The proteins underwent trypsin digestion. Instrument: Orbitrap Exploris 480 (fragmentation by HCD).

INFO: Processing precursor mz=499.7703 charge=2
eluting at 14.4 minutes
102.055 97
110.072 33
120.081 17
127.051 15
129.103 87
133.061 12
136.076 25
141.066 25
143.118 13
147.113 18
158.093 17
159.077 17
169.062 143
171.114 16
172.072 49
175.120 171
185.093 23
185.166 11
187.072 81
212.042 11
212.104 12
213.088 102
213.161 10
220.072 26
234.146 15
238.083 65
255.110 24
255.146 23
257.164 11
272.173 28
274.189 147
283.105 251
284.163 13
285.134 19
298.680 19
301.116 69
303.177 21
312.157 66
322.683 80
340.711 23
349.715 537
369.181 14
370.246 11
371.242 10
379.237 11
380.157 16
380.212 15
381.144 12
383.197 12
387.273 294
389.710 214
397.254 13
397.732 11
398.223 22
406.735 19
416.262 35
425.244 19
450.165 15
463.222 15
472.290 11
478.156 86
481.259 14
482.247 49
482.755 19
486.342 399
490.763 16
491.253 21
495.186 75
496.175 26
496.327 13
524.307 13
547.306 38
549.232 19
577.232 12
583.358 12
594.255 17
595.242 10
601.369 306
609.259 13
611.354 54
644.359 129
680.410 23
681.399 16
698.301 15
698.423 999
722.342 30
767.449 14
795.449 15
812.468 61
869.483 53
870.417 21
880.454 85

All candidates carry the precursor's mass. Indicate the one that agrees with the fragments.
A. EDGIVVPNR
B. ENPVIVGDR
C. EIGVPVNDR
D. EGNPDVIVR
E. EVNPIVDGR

Chosen: D (EGNPDVIVR). b and y ions matched in the spectrum: 2 for A, 2 for B, 2 for C, 12 for D and 2 for E.

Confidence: 0.99
Assignments:
ion	m/z
a_1	102.06
y_1-NH3	158.09
a_2	159.08
b_2-H2O	169.06
GN internal	172.07
y_1	175.12
PD-CO internal	185.09
VI-CO internal	185.17
b_2	187.07
NP internal	212.10
PD internal	213.09
VI internal	213.16
y_2-NH3	257.16
y_2	274.19
b_3-H2O	283.11
b_3	301.12
PDV internal	312.16
y_6-H2O 2+	340.71
y_6 2+	349.72
y_3-NH3	370.25
b_4-H2O	380.16
b_4-NH3	381.14
y_3	387.27
y_7-H2O 2+	397.73
y_7-NH3 2+	398.22
y_7 2+	406.74
PDVI internal	425.24
y_4	486.34
precursor-H2O 2+	490.76
precursor-NH3 2+	491.25
b_5-H2O	495.19
b_5-NH3	496.18
PDVIV internal	524.31
y_5-H2O	583.36
b_6-H2O	594.26
b_6-NH3	595.24
y_5	601.37
y_6-H2O	680.41
y_6-NH3	681.40
y_6	698.42
y_7	812.47
y_8	869.48